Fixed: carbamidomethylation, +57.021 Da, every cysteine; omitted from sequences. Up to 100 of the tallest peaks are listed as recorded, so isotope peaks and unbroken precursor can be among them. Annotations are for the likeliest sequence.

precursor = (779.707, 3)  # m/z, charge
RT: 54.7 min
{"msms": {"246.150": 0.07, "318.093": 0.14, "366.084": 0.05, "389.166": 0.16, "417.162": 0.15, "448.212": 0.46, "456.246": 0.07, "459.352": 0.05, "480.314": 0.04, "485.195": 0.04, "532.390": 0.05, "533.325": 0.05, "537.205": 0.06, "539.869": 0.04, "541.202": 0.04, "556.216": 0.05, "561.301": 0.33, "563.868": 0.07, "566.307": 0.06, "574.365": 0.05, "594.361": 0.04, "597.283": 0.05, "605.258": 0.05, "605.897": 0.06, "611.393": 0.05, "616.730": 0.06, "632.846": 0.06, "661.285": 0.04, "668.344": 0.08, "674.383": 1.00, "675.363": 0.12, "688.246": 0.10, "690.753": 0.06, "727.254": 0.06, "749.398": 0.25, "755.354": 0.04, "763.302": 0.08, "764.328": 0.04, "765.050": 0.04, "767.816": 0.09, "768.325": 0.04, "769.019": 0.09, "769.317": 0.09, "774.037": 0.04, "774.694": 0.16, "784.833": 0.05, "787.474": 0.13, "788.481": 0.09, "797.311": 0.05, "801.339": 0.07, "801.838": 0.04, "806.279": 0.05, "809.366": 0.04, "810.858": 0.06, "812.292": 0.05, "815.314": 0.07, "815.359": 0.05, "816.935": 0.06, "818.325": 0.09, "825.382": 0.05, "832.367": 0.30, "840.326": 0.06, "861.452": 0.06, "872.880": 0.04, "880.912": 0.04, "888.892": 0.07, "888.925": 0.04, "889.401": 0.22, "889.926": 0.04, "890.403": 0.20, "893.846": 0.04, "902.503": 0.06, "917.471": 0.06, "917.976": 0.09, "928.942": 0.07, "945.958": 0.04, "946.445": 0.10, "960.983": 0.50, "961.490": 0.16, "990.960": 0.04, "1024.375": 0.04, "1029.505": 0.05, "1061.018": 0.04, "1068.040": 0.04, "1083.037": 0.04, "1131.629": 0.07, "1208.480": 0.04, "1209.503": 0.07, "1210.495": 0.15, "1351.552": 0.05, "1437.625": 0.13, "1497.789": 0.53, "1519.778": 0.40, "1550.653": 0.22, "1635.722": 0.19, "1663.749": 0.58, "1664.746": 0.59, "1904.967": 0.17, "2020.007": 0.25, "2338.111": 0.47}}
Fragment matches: nothing assigned
Possible sequences: unknown
Observed mass: 2336.099 Da

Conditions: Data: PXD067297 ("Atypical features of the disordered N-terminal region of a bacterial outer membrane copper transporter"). Organism(s): Caulobacter vibrioides NA1000. Sample conditions: strain: NA1000; medium: PYE. Cleaved with trypsin. MS used: timsTOF Pro.